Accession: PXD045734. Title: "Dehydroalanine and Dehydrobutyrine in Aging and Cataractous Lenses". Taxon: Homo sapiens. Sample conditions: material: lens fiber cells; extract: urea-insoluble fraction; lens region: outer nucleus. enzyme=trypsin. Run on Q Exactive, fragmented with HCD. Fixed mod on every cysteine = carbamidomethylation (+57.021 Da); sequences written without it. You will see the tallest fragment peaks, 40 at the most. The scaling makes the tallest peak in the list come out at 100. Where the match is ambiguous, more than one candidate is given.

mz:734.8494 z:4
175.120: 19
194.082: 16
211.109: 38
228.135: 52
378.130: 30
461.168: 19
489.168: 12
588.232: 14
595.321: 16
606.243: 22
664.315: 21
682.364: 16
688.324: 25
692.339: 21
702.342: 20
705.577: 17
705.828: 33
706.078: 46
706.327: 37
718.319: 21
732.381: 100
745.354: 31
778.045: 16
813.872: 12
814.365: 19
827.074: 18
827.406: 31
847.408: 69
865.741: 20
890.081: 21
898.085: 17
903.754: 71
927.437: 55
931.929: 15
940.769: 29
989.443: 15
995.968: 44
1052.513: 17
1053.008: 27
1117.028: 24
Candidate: VQDDFVEIHGK[Acetyl]HNERQDDHGYISR
Confidence: good, 90%
Modifications: acetylation on K11
Theoretical neutral mass: 2935.3597 Da
Mass error: +3.0 ppm
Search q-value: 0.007
Measured neutral mass: 2935.368 Da
Order not shown by the fragments: V1-Q2, G10-K11, H12-N13, E14-D17, G20-S23
Peak identities:
mz,ion
175.120,y1
595.321,y5
732.381,y6
847.408,y7
688.324,y11++
813.872,y13++
927.437,y15++
995.968,y16++
664.315,y16+++
1052.513,y17++
1117.028,y18++
778.045,y19+++
827.074,y20+++
903.754,y22+++
228.135,b2
211.109,b2-NH3
588.232,b5-NH3
378.130,internal DDF
827.406,y20+++ isotope
1053.008,y17++ isotope